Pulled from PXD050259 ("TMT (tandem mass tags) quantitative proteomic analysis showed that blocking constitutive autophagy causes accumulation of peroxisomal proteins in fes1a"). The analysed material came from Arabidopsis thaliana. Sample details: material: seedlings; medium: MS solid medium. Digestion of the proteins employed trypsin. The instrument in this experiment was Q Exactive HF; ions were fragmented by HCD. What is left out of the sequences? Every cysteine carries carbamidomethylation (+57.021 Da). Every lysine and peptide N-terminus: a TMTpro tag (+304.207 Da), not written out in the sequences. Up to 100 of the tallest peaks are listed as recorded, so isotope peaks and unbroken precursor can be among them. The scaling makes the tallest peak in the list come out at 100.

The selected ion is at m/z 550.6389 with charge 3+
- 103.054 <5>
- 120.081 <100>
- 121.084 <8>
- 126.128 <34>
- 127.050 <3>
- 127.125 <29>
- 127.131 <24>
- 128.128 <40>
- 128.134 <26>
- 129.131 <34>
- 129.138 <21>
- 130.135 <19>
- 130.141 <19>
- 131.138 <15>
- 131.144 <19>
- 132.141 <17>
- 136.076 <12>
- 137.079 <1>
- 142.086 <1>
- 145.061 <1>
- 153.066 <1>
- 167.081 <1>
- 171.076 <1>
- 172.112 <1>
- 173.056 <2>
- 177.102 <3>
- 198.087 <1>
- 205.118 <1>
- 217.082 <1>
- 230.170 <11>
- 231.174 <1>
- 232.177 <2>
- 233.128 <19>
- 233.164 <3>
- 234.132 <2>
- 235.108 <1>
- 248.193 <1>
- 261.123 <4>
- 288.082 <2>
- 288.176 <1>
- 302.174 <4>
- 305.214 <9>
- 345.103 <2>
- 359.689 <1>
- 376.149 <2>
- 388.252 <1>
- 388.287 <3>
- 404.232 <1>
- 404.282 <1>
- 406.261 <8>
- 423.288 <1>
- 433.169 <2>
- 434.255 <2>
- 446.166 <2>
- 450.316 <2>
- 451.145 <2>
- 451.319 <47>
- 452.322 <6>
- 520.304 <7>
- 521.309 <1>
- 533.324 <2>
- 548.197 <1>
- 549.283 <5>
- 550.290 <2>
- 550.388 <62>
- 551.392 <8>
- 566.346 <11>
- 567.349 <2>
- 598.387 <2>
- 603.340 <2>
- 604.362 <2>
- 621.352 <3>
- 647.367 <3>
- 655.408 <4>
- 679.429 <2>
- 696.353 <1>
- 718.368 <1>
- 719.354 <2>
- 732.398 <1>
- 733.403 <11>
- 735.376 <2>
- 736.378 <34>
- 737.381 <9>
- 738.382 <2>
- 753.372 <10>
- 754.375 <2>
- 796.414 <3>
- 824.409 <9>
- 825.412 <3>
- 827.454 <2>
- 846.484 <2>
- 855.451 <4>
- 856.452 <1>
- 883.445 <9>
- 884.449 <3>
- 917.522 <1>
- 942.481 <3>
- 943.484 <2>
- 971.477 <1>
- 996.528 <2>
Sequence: EDFGAFIDK - 99%
Molecular formula: C64[13C]14H118N12[15N]4O22 | Monoisotopic mass: 1648.8958 Da | Precursor mass error: -0.5 ppm | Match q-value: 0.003
Marked peaks: y1 at 451.32; y2 at 566.35; y3 at 679.43; b1 at 434.26; b3 at 696.35; b4 at 753.37; b5 at 824.41; b6 at 971.48; a1 at 406.26; a5 at 796.41; a6 at 943.48; imm F at 120.08; intact tag at 305.21; tag reporter at 126.13; tag reporter at 127.13; tag reporter at 127.13; tag reporter at 128.13; tag reporter at 128.13; tag reporter at 129.13; tag reporter at 129.14; tag reporter at 130.14; tag reporter at 130.14; tag reporter at 131.14; tag reporter at 131.14; tag reporter at 132.14; imm F iso1 at 121.08; y1 iso1 at 452.32; y2 iso1 at 567.35; b4 iso1 at 754.38; b5 iso1 at 825.41